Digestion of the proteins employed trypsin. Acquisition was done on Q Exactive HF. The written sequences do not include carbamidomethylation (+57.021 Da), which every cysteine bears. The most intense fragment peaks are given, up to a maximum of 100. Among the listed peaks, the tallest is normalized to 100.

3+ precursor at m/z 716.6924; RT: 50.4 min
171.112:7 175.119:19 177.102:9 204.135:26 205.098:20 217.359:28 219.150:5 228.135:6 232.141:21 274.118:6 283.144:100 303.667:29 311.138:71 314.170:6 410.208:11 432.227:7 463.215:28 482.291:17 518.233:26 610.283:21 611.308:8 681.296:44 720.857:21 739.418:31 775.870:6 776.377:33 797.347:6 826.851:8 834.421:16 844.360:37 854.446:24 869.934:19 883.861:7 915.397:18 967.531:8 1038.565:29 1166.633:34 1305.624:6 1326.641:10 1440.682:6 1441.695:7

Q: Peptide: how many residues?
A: 19 amino acid residues.

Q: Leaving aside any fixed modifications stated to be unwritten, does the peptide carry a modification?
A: Modifications to report: none.

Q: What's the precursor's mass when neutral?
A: 2147.055 Da, found by subtracting 1.00728 from the m/z and multiplying the difference by 3.

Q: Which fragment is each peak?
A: 171.112 (int. VA); 175.119 (y1); 228.135 (int. VQ); 283.144 (a2); 311.138 (b2); 410.208 (b3); 482.291 (y4); 720.857 (y13 2+); 739.418 (y6); 775.870 (y14-H2O 2+); 776.377 (y14-NH3 2+); 834.421 (y15 2+); 854.446 (y7); 869.934 (y16 2+); 967.531 (y8); 1038.565 (y9); 1166.633 (y11); 1326.641 (y12); 1440.682 (y13); 1441.695 (y13 M+1)

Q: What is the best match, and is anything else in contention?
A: YFVAVQNCGAALDKEGHLR
Reliability: 0.99

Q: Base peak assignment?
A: m/z 283.144 = a2; the first 2 residues (YF), charge 1+, minus CO.

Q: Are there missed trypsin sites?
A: 1 altogether: after K14.

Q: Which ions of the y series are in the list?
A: y1, y4, y6, y7, y8, y9, y11, y12, y13, y15 and y16.